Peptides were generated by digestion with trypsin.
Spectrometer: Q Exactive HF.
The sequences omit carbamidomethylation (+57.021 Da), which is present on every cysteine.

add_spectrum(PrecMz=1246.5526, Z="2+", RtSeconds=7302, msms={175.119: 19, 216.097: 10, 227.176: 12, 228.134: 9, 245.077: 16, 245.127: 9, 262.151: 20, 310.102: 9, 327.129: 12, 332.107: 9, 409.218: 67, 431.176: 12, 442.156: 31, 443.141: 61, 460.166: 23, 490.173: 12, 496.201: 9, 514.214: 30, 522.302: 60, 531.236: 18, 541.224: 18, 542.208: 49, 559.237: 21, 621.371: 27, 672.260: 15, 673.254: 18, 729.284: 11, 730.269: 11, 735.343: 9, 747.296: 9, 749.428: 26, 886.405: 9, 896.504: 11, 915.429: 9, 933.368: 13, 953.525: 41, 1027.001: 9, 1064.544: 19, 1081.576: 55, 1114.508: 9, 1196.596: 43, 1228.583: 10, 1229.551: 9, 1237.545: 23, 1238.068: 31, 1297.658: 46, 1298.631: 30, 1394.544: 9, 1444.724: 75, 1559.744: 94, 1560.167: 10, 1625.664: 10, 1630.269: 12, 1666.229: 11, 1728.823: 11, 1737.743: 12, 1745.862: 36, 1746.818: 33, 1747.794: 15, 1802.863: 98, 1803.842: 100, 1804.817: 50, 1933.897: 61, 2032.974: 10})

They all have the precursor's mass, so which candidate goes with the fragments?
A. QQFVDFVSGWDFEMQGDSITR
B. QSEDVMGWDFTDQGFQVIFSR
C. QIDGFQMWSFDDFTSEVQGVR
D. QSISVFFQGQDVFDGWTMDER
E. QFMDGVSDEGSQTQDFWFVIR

Option B: QSEDVMGWDFTDQGFQVIFSR. Ion matches (b and y): 1 for A, 21 for B, 1 for C, 2 for D and 2 for E.

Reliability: 0.90
What each peak is: 175.119 [y1] | 262.151 [y2] | 409.218 [y3] | 522.302 [y4] | 621.371 [y5] | 749.428 [y6] | 896.504 [y7] | 953.525 [y8] | 1081.576 [y9] | 1196.596 [y10] | 1297.658 [y11] | 1444.724 [y12] | 1559.744 [y13] | 1802.863 [y15] | 1933.897 [y16] | 2032.974 [y17] | 216.097 [b2] | 460.166 [b4] | 559.237 [b5] | 747.296 [b7] | 933.368 [b8] | 245.127 [y2-NH3] | 1064.544 [y9-NH3] | 1728.823 [y14-NH3] | 327.129 [b3-H2O] | 442.156 [b4-H2O] | 443.141 [b4-NH3] | 541.224 [b5-H2O] | 542.208 [b5-NH3] | 672.260 [b6-H2O] | 673.254 [b6-NH3] | 729.284 [b7-H2O] | 730.269 [b7-NH3] | 1237.545 [precursor-H2O++] | 228.134 [QV internal] | 245.077 [ED internal] | 332.107 [SED internal] | 431.176 [SEDV internal] | 490.173 [MGWD internal]